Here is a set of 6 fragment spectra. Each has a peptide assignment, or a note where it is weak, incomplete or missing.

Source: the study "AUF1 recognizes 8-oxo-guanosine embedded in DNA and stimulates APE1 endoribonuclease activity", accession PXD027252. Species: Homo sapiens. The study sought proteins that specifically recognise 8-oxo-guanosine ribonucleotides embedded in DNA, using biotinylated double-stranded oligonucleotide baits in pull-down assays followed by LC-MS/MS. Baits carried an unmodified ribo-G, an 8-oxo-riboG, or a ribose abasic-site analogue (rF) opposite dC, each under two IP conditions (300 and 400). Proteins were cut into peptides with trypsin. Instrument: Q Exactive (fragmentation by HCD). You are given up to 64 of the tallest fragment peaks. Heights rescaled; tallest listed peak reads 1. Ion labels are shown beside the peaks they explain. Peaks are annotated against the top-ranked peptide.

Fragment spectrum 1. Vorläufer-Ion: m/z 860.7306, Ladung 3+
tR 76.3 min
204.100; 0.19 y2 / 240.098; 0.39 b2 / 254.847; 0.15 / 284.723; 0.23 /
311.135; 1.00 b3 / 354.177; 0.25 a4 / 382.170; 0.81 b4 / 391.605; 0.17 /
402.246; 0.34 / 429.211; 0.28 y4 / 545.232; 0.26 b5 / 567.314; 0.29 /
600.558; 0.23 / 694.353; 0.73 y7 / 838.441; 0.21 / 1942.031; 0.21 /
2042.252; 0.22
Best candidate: (-17.03)-QQAAYYAQTSPQGM(+15.99)PQHPPAPQGQ
Posterior probability: 90%
PTMs: cyclisation to pyroglutamate on the N-terminus and oxidation on M14 | Theoretical neutral mass: 2579.1499 Da | Species: Homo sapiens

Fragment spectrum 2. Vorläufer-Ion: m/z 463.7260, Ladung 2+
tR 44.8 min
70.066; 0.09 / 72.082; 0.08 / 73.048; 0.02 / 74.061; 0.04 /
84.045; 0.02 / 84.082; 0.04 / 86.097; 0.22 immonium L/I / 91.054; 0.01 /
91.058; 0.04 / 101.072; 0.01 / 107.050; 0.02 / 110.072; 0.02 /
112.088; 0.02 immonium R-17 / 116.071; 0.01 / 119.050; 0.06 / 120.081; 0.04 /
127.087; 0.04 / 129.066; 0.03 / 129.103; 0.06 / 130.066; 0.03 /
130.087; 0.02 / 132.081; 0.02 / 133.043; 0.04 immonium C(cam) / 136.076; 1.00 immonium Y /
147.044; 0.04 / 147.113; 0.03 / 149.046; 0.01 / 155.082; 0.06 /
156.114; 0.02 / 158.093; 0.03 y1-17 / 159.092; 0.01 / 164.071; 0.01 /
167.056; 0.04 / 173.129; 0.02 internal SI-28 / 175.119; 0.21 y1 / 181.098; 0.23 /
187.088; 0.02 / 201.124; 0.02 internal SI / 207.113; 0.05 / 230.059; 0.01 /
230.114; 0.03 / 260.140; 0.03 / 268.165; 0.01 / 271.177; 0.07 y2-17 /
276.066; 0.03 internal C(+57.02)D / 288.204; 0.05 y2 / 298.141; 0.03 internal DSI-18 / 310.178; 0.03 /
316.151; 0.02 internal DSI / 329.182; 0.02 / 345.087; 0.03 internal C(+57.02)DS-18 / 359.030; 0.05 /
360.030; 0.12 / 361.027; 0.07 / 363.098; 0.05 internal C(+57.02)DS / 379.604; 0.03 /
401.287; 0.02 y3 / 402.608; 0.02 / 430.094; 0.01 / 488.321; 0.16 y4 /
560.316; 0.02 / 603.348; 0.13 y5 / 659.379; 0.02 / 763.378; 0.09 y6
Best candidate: YC(+57.02)DSILR
Posterior probability: 99%
PTMs: carbamidomethylation on C2 | Theoretical neutral mass: 925.4328 Da | Species: Homo sapiens

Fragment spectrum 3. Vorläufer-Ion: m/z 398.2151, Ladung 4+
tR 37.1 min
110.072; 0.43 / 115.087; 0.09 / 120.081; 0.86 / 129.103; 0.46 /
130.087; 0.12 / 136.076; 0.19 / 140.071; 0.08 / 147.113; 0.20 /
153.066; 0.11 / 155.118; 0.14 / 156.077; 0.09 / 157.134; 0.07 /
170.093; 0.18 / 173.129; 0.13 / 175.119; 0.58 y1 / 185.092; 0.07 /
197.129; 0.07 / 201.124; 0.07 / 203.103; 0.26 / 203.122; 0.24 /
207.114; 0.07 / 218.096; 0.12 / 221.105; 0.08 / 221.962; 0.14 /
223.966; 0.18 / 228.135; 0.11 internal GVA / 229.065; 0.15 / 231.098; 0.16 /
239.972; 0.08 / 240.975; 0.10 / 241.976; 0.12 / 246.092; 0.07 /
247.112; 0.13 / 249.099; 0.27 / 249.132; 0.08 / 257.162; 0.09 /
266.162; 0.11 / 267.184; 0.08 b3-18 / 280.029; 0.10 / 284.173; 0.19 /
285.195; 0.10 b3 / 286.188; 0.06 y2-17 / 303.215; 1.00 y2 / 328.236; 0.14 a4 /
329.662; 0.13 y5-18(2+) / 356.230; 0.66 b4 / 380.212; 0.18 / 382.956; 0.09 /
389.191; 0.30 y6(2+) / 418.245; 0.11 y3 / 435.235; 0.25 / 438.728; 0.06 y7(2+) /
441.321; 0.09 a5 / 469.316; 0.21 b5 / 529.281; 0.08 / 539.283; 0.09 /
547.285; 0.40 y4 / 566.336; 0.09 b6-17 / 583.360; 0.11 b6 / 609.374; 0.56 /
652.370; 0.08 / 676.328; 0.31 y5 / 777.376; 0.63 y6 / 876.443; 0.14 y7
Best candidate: KGVAINMVTEEDKR
Posterior probability: 99%
PTMs: none | Theoretical neutral mass: 1588.8243 Da | Species: Homo sapiens

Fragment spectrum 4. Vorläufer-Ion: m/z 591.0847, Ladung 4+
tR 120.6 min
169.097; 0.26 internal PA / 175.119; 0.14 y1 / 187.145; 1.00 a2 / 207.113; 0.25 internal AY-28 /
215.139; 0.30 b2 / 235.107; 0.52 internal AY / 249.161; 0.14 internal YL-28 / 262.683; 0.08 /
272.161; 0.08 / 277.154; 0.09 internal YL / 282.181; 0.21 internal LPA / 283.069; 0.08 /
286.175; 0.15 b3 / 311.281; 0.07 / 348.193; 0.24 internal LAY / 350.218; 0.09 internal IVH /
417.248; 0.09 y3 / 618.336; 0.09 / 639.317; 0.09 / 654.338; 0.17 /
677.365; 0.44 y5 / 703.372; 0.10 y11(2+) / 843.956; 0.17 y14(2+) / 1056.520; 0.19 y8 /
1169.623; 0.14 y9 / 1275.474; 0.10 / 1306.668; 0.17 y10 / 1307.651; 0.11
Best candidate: TLAYLLPAIVHINHQPYLER
Posterior probability: 99%
PTMs: none | Theoretical neutral mass: 2360.3005 Da | Species: Homo sapiens

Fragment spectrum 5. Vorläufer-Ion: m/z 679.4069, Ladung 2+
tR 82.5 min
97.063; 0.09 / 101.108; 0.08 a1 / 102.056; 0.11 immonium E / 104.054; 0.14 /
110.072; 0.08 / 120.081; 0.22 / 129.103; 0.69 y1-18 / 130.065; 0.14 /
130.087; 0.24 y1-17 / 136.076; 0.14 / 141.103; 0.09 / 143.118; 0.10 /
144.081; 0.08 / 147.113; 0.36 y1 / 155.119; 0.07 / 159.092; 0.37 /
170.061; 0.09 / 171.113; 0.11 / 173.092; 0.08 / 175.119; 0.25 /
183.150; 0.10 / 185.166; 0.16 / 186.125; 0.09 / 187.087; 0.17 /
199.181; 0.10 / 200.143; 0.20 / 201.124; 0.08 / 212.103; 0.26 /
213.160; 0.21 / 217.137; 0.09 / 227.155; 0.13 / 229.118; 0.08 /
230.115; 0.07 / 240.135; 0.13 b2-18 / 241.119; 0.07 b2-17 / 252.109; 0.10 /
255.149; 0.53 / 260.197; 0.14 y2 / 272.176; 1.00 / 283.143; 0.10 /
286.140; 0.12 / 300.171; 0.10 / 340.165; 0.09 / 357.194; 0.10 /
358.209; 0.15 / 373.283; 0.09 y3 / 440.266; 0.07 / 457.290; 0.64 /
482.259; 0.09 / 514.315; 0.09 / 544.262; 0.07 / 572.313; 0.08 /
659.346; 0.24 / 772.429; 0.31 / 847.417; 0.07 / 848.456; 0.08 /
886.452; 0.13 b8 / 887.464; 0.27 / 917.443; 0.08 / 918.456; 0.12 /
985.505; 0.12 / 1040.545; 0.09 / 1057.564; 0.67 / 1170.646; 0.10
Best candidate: KEALESVEVLIK
Posterior probability: 90%
PTMs: none | Theoretical neutral mass: 1356.7864 Da | Species: Homo sapiens

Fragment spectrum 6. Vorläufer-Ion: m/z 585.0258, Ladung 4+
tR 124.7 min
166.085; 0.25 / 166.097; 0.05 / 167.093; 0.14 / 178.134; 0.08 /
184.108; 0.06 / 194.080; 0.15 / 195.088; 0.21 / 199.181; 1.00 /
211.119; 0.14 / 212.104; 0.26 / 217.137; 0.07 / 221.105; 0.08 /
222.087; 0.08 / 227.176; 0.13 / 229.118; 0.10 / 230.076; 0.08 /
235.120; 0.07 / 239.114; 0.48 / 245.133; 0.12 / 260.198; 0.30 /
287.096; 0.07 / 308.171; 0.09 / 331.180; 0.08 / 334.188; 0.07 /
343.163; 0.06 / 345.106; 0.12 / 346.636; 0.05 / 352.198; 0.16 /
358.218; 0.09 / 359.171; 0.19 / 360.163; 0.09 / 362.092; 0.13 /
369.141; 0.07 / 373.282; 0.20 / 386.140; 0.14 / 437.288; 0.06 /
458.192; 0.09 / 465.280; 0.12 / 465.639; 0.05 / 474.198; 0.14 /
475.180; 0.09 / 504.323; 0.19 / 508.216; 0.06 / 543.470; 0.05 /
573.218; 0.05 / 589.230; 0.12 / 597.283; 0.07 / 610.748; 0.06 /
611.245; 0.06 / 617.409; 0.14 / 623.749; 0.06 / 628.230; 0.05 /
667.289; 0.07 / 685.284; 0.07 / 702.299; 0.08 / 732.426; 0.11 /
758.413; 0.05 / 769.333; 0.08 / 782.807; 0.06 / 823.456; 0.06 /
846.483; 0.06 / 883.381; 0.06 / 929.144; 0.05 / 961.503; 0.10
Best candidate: unidentified